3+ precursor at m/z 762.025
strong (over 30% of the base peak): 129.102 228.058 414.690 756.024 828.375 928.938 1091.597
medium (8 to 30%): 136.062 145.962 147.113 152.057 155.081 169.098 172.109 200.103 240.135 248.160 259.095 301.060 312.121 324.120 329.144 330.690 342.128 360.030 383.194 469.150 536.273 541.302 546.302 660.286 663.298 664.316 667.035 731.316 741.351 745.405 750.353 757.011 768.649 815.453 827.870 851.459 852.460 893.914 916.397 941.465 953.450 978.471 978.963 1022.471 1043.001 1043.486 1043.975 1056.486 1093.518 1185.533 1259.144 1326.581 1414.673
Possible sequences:
  QAEVANQETKEDLPAEN[-17.0265]GETK: 0.70
  another sequence or form: 0.30
Fragment ions:
| m/z | ion |
|---|---|
| 129.102 | y1-H2O+ |
| 147.113 | y1+ |
| 169.098 | PA internal |
| 172.109 | a2+ |
| 200.103 | b2+ |
| 248.160 | y2+ |
| 312.121 | b3-NH3+ |
| 329.144 | b3+ |
| 414.690 | y8++ |
| 660.286 | y6+ |
| 663.298 | b12-H2O++ |
| 731.316 | y7+ |
| 741.351 | b7+ |
| 756.024 | parent-H2O+++ |
| 827.870 | y15-NH3++ |
| 828.375 | y8+ |
| 928.938 | y17++ |
| 941.465 | y9+ |
| 953.450 | b9-H2O+ |
| 978.471 | y18++ |
| 1043.001 | y19++ |
| 1056.486 | y10+ |
| 1185.533 | y11+ |
| 1326.581 | b12-NH3+ |
| 1414.673 | y13+ |

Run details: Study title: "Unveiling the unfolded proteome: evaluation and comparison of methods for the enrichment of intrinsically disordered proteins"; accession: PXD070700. Species sampled: Homo sapiens. Sample conditions: strain: MDA-MB-231; material: cells; health: breast adenocarcinoma; medium: DMEM with 10% fetal bovine serum; extract: perchloric acid extraction (5%). Protease used: trypsin. Fragmentation: HCD; instrument: Orbitrap Exploris 240.